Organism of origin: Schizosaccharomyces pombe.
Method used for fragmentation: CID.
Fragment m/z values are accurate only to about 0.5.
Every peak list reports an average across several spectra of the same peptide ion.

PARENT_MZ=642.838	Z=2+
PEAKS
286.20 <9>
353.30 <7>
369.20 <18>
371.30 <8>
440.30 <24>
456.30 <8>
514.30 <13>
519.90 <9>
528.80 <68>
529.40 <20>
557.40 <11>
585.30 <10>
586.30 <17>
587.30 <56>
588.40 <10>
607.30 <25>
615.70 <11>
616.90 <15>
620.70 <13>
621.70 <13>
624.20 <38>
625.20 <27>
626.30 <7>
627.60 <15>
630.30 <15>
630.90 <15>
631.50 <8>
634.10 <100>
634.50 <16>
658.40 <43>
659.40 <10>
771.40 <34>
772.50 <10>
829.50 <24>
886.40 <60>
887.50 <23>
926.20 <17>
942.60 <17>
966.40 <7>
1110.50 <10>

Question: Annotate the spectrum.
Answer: [(369.20, "y3 +GHR"), (440.30, "y4 +A"), (587.30, "y5 +F"), (658.40, "y6 +A"), (771.40, "y7 +L"), (886.40, "y8 +D"), (528.80, "y10++ +GI"), (586.30, "y11++ +D"), (286.20, "b3 +IDG"), (514.30, "b5 +ID"), (1110.50, "b11"), (519.90, "y10-H2O++"), (371.30, "a4"), (634.10, "prec-H2O++"), (588.40, "y5 iso1"), (659.40, "y6 iso1"), (772.50, "y7 iso1"), (887.50, "y8 iso1")]

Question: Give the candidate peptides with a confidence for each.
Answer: IDGIDLAFAGHR (0.99)

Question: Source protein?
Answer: Uncharacterized ABC transporter ATP-binding protein C29A3.09c (SPBC29A3.09c, O59672), residues 185 to 196.

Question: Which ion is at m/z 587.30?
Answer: The signal at m/z 587.30 is annotated y5: the last 5 residues (FAGHR), charge 1+.

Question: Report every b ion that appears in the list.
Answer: b3, b5 and b11.

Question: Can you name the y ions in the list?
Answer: y3, y4, y5, y6, y7, y8, y10 and y11.